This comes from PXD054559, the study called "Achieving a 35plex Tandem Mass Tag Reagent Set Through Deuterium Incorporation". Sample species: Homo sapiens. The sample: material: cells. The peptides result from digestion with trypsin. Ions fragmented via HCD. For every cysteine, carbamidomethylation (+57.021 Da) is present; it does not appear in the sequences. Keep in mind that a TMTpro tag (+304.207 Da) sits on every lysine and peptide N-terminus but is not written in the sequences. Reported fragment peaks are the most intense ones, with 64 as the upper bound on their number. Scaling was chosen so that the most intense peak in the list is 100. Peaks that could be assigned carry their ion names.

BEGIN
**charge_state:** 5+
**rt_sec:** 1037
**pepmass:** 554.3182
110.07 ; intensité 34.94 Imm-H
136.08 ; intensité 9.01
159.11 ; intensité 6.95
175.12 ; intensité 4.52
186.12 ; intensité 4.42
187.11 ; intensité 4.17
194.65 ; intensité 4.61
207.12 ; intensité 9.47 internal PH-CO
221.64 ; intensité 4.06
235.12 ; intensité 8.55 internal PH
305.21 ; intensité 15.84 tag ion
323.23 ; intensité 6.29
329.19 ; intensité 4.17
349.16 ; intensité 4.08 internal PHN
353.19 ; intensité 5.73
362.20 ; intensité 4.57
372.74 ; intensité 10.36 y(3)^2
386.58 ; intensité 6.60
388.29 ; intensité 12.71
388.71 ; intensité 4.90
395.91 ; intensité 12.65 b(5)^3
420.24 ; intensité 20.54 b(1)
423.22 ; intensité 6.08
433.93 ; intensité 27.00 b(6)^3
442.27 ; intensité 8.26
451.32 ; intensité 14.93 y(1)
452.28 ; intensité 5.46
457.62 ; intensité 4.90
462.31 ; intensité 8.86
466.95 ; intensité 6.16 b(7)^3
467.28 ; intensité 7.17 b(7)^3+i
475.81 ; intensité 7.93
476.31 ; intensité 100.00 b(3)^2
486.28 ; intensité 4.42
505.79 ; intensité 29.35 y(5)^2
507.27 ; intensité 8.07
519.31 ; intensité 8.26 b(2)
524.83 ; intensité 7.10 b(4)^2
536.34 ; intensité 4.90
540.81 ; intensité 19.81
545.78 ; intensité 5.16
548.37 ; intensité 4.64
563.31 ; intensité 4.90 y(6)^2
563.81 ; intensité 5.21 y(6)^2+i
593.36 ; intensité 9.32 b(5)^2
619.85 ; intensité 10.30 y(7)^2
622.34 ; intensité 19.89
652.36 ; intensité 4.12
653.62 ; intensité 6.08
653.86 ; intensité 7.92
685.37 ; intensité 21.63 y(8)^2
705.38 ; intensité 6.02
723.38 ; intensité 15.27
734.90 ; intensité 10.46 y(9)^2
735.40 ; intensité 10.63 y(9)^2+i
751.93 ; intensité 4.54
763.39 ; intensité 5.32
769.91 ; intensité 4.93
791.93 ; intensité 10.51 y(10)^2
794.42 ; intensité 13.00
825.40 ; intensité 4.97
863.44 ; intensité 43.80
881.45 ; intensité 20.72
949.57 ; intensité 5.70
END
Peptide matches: {"DVKPHNVMIDHEHRK": "secure"}
PTMs: only the fixed ones | Chemical formula: C103[13C]21H202N30[15N]6O32S | Precursor mass error: +0.5 ppm | Intensity explained: 54% | Cleavages seen: 12 of 14 | Observed mass: 2766.555 Da | Order not fixed by the main ion series: H11-E12, H13-R14